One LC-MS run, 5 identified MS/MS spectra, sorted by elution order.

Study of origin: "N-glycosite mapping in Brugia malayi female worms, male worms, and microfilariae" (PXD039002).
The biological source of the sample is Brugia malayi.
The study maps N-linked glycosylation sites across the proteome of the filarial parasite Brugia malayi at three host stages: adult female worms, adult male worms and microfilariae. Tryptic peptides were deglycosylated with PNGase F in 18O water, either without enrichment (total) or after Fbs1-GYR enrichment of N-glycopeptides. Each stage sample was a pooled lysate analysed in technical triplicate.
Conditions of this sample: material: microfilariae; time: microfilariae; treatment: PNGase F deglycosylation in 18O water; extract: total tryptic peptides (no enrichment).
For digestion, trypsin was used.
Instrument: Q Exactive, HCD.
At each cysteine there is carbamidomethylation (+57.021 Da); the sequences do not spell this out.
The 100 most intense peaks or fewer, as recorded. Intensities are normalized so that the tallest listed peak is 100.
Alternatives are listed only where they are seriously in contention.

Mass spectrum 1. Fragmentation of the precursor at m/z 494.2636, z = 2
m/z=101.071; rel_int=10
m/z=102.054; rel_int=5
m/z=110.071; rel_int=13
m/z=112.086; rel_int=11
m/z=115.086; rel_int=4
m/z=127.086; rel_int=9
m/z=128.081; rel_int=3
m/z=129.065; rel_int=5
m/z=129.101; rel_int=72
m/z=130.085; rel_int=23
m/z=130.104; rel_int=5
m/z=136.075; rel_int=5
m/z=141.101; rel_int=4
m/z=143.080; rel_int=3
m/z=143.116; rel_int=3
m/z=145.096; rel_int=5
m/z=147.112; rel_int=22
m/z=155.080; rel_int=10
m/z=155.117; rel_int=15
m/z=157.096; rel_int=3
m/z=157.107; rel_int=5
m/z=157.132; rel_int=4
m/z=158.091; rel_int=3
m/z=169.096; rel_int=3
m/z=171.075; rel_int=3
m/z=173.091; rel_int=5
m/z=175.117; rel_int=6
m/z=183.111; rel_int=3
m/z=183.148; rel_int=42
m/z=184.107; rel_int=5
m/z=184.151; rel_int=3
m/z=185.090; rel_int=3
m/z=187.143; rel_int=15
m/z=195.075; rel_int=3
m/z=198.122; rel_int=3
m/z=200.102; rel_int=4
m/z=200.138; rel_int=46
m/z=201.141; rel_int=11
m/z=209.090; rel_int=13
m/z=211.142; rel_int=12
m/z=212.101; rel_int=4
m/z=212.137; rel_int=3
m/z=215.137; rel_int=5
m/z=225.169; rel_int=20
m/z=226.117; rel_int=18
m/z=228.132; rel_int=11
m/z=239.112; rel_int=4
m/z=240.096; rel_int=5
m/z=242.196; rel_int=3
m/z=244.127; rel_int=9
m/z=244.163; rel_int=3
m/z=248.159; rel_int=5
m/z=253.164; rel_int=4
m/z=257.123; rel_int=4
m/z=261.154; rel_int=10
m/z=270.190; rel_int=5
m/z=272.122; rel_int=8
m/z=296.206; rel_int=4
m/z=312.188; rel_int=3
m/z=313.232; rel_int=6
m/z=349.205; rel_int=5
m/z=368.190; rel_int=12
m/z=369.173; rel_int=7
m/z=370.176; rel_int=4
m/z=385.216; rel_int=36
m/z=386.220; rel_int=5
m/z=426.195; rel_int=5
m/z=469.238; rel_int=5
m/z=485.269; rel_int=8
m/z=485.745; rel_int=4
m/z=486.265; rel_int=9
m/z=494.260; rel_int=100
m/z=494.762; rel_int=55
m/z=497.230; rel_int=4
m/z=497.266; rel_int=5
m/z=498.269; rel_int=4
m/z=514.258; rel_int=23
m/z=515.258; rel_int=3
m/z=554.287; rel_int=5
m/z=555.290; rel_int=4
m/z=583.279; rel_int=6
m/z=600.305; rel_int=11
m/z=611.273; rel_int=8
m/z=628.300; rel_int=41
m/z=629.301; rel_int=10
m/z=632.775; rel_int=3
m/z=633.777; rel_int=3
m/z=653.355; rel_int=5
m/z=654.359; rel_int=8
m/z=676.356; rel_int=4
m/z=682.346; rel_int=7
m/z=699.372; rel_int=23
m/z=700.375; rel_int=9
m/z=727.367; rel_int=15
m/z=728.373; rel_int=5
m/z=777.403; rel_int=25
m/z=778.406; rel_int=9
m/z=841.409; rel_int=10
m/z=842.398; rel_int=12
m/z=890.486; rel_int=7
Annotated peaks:
| m/z | ion |
|---|---|
| 147.112 | y1 |
| 261.154 | y2 |
| 270.190 | b2 |
| 385.216 | b3 |
| 514.258 | b4 |
| 628.300 | b5 |
| 727.367 | b6 |
| 841.409 | b7 |
| 129.101 | y1-H2O |
| 130.085 | y1-NH3 |
| 244.127 | y2-NH3 |
| 253.164 | b2-NH3 |
| 368.190 | b3-NH3 |
| 497.230 | b4-NH3 |
| 611.273 | b5-NH3 |
| 242.196 | a2 |
| 486.265 | a4 |
| 600.305 | a5 |
| 699.372 | a6 |
| 485.745 | precursor-NH3++ |
| 494.260 | precursor++ |
| 102.054 | E immonium |
| 112.086 | R-NH3 immonium |
| 130.104 | y1-H2O isotope |
| 386.220 | b3 isotope |
| 494.762 | precursor++ isotope |
| 515.258 | b4 isotope |
| 629.301 | b5 isotope |
| 700.375 | a6 isotope |
| 728.373 | b6 isotope |
Proposed peptides:
* RLDENVNK - very strong, 99%

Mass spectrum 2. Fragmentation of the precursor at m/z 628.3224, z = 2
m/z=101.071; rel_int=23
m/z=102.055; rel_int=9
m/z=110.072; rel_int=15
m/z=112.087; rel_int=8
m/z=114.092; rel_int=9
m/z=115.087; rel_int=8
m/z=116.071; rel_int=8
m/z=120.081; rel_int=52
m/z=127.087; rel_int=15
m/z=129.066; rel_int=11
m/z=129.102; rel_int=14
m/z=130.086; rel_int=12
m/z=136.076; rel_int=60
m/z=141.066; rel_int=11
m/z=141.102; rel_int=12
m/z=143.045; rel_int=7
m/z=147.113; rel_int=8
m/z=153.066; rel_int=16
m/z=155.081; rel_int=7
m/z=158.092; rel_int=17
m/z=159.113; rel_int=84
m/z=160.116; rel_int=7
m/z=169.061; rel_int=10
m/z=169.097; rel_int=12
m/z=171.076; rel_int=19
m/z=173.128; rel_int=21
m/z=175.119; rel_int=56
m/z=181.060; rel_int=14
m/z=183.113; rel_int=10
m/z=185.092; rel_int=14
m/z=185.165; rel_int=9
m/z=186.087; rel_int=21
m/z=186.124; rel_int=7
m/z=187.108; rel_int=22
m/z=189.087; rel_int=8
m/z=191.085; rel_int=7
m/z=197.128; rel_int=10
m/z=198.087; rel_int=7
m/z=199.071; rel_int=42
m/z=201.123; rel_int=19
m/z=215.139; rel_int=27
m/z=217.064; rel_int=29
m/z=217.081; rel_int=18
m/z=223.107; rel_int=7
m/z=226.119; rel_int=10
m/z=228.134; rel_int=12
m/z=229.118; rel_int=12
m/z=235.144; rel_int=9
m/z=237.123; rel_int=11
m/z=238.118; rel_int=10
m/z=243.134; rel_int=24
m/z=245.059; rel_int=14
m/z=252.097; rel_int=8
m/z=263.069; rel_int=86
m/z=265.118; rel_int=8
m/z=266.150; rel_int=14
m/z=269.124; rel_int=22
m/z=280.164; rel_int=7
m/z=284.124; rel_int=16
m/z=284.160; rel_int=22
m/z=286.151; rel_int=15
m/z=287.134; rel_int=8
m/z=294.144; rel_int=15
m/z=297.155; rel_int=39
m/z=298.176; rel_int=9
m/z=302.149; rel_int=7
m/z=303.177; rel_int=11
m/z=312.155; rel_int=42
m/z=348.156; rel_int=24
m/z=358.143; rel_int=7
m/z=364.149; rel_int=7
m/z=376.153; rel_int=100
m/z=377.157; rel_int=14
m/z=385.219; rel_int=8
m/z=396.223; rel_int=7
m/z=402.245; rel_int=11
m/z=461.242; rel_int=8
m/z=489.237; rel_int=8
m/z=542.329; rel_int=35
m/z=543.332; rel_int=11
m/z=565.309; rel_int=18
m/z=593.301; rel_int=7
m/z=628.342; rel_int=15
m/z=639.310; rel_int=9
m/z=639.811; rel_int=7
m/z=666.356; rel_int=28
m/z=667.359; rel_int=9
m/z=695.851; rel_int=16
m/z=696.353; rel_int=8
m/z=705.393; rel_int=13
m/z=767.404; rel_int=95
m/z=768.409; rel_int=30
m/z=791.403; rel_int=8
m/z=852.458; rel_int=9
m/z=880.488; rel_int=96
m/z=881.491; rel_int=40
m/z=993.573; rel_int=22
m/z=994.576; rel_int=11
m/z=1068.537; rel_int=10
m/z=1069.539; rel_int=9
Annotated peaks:
| m/z | ion |
|---|---|
| 175.119 | y1 |
| 303.177 | y2 |
| 402.245 | y3 |
| 565.309 | y4 |
| 666.356 | y5 |
| 767.404 | y6 |
| 880.488 | y7 |
| 993.573 | y8 |
| 263.069 | b2 |
| 376.153 | b3 |
| 489.237 | b4 |
| 158.092 | y1-NH3 |
| 286.151 | y2-NH3 |
| 385.219 | y3-NH3 |
| 199.071 | b2-CH4SO |
| 245.059 | b2-H2O |
| 312.155 | b3-CH4SO |
| 358.143 | b3-H2O |
| 348.156 | a3 |
| 461.242 | a4 |
| 101.071 | Q immonium |
| 112.087 | R-NH3 immonium |
| 136.076 | Y immonium |
| 377.157 | b3 isotope |
| 667.359 | y5 isotope |
| 768.409 | y6 isotope |
| 881.491 | y7 isotope |
| 994.576 | y8 isotope |
Proposed peptides:
* M(+15.99)DIITTYVQR - very strong, 99%

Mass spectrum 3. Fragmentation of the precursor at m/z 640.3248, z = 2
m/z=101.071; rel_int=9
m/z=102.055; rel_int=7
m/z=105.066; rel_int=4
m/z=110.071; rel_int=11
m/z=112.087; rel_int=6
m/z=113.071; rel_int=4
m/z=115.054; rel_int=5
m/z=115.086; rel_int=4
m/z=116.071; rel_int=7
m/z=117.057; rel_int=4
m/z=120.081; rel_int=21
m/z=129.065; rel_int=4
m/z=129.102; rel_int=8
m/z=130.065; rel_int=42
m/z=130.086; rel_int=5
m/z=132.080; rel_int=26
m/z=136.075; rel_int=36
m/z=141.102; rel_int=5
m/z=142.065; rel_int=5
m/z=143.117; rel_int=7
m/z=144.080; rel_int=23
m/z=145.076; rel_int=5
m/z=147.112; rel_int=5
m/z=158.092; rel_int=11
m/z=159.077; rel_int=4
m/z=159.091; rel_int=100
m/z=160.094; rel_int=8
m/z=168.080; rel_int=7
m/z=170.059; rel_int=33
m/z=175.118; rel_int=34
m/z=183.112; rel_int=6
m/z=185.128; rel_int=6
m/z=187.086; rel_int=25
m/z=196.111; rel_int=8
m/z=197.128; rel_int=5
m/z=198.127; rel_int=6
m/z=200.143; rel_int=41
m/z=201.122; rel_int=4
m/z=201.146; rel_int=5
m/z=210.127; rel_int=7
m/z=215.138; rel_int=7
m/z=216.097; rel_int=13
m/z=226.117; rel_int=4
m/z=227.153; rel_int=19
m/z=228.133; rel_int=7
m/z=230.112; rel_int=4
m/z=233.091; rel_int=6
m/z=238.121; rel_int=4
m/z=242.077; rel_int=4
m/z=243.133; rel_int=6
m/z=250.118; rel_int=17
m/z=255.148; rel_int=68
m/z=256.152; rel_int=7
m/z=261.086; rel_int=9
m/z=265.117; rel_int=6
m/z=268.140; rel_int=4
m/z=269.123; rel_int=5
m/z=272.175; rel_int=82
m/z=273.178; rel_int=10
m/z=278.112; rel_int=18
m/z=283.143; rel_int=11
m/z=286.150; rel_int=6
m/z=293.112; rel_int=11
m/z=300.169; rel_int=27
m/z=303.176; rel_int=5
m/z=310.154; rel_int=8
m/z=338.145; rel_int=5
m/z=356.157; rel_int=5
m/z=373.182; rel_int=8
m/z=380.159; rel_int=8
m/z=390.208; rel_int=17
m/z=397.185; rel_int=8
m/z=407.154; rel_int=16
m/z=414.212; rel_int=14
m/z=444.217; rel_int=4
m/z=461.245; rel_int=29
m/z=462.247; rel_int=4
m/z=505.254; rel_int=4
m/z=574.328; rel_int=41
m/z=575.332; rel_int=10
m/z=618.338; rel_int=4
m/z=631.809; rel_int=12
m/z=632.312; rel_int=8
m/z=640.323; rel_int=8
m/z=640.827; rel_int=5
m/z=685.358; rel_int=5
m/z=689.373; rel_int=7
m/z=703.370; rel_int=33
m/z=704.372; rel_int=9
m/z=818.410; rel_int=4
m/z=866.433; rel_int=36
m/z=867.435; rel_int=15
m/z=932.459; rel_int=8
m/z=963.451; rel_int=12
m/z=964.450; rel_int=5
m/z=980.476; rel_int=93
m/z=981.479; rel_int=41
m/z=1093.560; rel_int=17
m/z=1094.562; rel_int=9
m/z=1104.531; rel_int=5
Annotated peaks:
| m/z | ion |
|---|---|
| 175.118 | y1 |
| 303.176 | y2 |
| 390.208 | y3 |
| 461.245 | y4 |
| 574.328 | y5 |
| 703.370 | y6 |
| 866.433 | y7 |
| 980.476 | y8 |
| 1093.560 | y9 |
| 300.169 | b2 |
| 414.212 | b3 |
| 158.092 | y1-NH3 |
| 286.150 | y2-NH3 |
| 373.182 | y3-NH3 |
| 444.217 | y4-NH3 |
| 685.358 | y6-H2O |
| 963.451 | y8-NH3 |
| 397.185 | b3-NH3 |
| 272.175 | a2 |
| 631.809 | precursor-NH3++ |
| 640.323 | precursor++ |
| 159.077 | internal AS |
| 185.128 | internal LA |
| 215.138 | internal EL-CO |
| 216.097 | internal SQ |
| 228.133 | internal LN |
| 243.133 | internal EL |
| 250.118 | internal NY-CO |
| 265.117 | internal YE-CO |
| 278.112 | internal NY |
| 293.112 | internal YE |
| 407.154 | internal NYE |
| 101.071 | Q immonium |
| 102.055 | E immonium |
| 112.087 | R-NH3 immonium |
| 136.075 | Y immonium |
| 159.091 | W immonium |
| 160.094 | W immonium isotope |
| 273.178 | a2 isotope |
| 462.247 | y4 isotope |
| 575.332 | y5 isotope |
| 632.312 | precursor-NH3++ isotope |
| 640.827 | precursor++ isotope |
| 704.372 | y6 isotope |
| 867.435 | y7 isotope |
| 964.450 | y8-NH3 isotope |
| 981.479 | y8 isotope |
| 1094.562 | y9 isotope |
Proposed peptides:
* WLNYELASQR - very strong, 99%

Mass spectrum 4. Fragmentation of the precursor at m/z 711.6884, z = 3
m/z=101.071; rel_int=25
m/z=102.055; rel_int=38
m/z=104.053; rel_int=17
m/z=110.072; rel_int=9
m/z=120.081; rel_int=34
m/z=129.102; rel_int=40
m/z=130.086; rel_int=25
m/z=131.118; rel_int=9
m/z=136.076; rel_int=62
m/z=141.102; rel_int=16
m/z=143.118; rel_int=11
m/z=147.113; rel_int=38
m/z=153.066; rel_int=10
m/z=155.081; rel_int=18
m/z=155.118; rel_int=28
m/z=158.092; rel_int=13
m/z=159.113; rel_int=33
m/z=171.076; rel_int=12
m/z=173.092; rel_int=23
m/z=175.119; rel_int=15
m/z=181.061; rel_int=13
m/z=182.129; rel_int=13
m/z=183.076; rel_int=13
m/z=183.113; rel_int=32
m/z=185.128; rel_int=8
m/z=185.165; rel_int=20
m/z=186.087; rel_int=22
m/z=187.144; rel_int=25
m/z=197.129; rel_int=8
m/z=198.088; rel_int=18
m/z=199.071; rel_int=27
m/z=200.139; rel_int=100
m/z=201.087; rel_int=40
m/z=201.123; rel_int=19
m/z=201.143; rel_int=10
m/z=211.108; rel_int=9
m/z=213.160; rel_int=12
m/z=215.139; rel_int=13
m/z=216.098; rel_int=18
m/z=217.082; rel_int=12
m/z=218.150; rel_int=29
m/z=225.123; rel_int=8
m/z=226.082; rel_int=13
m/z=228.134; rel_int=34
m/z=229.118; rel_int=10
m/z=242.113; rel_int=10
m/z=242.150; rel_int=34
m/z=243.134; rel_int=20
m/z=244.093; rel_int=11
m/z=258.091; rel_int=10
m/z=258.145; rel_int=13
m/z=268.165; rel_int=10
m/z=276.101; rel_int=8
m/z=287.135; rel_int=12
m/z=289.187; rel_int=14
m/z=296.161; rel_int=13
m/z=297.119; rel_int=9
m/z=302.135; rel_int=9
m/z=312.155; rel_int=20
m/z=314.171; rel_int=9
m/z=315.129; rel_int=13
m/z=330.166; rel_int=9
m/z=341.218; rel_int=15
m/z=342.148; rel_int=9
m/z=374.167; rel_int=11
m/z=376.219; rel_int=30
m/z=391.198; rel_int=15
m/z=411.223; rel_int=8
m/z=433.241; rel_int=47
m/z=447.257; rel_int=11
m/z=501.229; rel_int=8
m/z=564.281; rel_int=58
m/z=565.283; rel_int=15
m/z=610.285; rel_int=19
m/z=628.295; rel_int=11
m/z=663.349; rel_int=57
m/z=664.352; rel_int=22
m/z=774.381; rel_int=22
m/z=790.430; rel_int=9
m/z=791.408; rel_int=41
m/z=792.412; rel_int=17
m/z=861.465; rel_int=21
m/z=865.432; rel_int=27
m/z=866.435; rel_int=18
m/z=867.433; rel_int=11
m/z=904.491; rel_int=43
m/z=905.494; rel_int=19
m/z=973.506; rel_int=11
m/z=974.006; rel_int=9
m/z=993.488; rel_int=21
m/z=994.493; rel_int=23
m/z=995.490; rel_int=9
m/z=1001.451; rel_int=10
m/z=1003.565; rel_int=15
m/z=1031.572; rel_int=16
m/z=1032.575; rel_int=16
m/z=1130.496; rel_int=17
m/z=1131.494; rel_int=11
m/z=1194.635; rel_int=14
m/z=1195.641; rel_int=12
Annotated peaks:
| m/z | ion |
|---|---|
| 147.113 | y1 |
| 218.150 | y2 |
| 289.187 | y3 |
| 376.219 | y4 |
| 433.241 | y5 |
| 564.281 | y6 |
| 663.349 | y7 |
| 791.408 | y8 |
| 904.491 | y9 |
| 1003.565 | y10 |
| 201.087 | b2 |
| 314.171 | b3 |
| 628.295 | b6 |
| 1001.451 | b10 |
| 1130.496 | b11 |
| 129.102 | y1-H2O |
| 130.086 | y1-NH3 |
| 200.139 | y2-H2O |
| 201.123 | y2-NH3 |
| 774.381 | y8-NH3 |
| 183.076 | b2-H2O |
| 296.161 | b3-H2O |
| 610.285 | b6-H2O |
| 102.055 | a1 |
| 173.092 | a2 |
| 198.088 | internal GSA-H2O |
| 216.098 | internal GSA |
| 258.091 | internal MGS-H2O |
| 276.101 | internal MGS |
| 287.135 | internal TNA |
| 297.119 | internal ENA-H2O |
| 315.129 | internal ENA |
| 341.218 | internal VLQ |
| 374.167 | internal NAST |
| 101.071 | Q immonium |
| 104.053 | M immonium |
| 201.143 | y2-H2O isotope |
| 565.283 | y6 isotope |
| 664.352 | y7 isotope |
| 792.412 | y8 isotope |
| 905.494 | y9 isotope |
| 1131.494 | b11 isotope |
Proposed peptides:
* EALENASTNAEVLQVMGSAAK - very strong, 99%

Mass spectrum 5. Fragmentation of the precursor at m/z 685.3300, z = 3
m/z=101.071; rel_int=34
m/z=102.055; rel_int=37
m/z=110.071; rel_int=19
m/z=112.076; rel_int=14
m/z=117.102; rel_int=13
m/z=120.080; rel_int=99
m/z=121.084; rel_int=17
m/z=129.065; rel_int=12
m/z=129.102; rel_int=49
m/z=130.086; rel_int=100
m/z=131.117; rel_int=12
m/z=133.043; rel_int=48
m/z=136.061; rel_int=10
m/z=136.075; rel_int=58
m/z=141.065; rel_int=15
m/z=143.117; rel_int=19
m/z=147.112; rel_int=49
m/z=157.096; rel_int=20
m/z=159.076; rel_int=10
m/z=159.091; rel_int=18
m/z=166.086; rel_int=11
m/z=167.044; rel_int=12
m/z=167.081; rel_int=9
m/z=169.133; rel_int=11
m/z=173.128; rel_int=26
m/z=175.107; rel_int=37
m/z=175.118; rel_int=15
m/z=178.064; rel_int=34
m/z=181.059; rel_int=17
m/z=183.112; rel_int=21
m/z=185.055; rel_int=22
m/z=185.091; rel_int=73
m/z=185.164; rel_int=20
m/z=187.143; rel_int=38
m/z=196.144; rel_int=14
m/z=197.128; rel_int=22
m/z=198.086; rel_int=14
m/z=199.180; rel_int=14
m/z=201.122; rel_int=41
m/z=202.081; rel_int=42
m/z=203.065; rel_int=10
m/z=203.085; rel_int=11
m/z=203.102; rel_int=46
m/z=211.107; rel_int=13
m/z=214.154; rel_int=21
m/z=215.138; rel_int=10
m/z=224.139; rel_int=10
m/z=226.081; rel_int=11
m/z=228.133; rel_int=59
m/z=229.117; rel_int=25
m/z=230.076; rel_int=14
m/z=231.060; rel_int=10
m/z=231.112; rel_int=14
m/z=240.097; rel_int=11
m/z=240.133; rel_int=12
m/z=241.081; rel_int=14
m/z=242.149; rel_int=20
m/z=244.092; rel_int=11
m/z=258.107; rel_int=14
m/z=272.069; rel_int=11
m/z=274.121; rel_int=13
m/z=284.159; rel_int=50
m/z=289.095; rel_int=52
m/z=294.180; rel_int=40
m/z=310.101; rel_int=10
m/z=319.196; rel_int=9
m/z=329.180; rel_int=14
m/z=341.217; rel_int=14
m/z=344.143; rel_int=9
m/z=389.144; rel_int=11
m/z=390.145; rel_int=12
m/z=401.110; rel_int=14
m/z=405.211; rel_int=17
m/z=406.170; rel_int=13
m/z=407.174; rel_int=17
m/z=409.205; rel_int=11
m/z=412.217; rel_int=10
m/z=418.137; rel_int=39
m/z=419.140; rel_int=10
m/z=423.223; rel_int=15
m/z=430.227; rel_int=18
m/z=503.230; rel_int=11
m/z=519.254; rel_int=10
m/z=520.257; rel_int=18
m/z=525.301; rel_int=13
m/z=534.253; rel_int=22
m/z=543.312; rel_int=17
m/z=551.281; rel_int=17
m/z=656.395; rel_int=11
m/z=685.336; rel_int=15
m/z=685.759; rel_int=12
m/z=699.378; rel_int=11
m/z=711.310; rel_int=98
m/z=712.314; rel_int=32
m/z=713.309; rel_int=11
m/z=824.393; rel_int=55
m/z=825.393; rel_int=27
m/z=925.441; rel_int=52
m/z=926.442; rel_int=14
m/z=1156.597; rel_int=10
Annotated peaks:
| m/z | ion |
|---|---|
| 147.112 | y1 |
| 294.180 | y2 |
| 423.223 | y3 |
| 551.281 | y4 |
| 711.310 | y5 |
| 824.393 | y6 |
| 925.441 | y7 |
| 203.102 | b2 |
| 430.227 | b4 |
| 543.312 | b5 |
| 656.395 | b6 |
| 129.102 | y1-H2O |
| 130.086 | y1-NH3 |
| 405.211 | y3-H2O |
| 534.253 | y4-NH3 |
| 185.091 | b2-H2O |
| 284.159 | b3-H2O |
| 412.217 | b4-H2O |
| 525.301 | b5-H2O |
| 175.107 | a2 |
| 329.180 | internal TVQ |
| 341.217 | internal VQL |
| 344.143 | internal LDD |
| 418.137 | internal CQE |
| 101.071 | Q immonium |
| 102.055 | E immonium |
| 120.080 | F immonium |
| 133.043 | C(cam) immonium |
| 121.084 | F immonium isotope |
| 419.140 | internal CQE isotope |
| 712.314 | y5 isotope |
| 825.393 | y6 isotope |
| 926.442 | y7 isotope |
Proposed peptides:
* TTVQLLDDNETICQEFK - very strong, 99%